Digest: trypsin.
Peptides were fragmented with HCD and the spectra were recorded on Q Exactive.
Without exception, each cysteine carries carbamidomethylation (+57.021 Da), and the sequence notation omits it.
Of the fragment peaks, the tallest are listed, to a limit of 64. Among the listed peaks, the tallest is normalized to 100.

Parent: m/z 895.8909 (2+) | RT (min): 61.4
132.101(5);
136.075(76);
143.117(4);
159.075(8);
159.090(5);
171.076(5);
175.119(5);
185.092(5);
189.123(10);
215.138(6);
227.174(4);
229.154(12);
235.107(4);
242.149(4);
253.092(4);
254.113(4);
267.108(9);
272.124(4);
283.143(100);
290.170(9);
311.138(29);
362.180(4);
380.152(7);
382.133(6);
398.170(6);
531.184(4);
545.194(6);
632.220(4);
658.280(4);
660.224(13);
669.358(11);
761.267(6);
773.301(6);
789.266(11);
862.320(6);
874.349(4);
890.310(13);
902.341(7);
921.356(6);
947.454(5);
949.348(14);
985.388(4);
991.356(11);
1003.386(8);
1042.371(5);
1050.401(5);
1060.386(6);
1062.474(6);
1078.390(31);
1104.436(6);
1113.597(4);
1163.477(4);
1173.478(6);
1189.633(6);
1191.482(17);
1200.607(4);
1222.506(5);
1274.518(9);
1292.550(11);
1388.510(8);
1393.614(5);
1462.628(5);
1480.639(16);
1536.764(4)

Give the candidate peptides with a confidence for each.
YFSTTEDYDHEITGL
Est. probability: 99%

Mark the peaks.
{"132.10": "y1", "136.08": "imm. Y", "159.08": "internal-TG", "189.12": "y2", "215.14": "internal-IT", "235.11": "internal-FS", "253.09": "internal-DH", "267.11": "internal-HE", "283.14": "a2", "290.17": "y3", "311.14": "b2", "382.13": "internal-DHE", "398.17": "b3", "531.18": "internal-DYDH", "545.19": "internal-YDHE", "669.36": "y6", "947.45": "y8", "1062.47": "y9", "1292.55": "y11", "1388.51": "b11", "1393.61": "y12", "1462.63": "y13-H2O", "1480.64": "y13"}

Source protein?
Pancreatic adenocarcinoma up-regulated factor (ZG16B, Q96DA0), residues 27 to 41.

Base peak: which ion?
m/z 283.143 corresponds to a2, i.e. the first 2 residues (YF), charge 1+, minus CO.

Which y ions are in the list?
y1, y2, y3, y6, y8, y9, y11, y12 and y13.